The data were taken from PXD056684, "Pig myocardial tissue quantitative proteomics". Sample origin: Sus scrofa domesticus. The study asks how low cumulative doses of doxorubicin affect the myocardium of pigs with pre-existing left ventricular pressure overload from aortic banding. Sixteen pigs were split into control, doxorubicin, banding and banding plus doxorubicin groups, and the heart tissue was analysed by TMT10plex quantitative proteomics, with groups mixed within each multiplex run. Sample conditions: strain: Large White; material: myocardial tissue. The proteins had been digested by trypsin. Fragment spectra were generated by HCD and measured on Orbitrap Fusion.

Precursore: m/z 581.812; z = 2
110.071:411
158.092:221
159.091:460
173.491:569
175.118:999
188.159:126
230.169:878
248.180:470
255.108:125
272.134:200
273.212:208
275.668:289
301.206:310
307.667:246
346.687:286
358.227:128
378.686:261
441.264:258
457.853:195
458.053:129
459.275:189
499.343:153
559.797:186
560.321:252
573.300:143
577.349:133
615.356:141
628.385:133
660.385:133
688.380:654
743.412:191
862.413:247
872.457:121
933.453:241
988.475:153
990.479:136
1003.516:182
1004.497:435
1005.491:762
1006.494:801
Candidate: (tmt)-AGTTQWNR
Chance of being right: 0.99
Mods: a TMT 6/10/11-plex tag on the N-terminus | Elemental formula: C47[13C]4H80N15[15N]O15 | Matched intensity: 43% | Cleavages seen: 6 of 7 | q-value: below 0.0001
Ions assigned:
158.09	y1-NH3
159.09	W immonium
175.12	y1
230.17	whole tag
272.13	y2-NH3
273.21	a1
301.21	b1
358.23	b2
441.26	b3-H2O
459.28	b3
560.32	b4
573.30	parent-NH3++
660.39	a5
688.38	b5
862.41	y7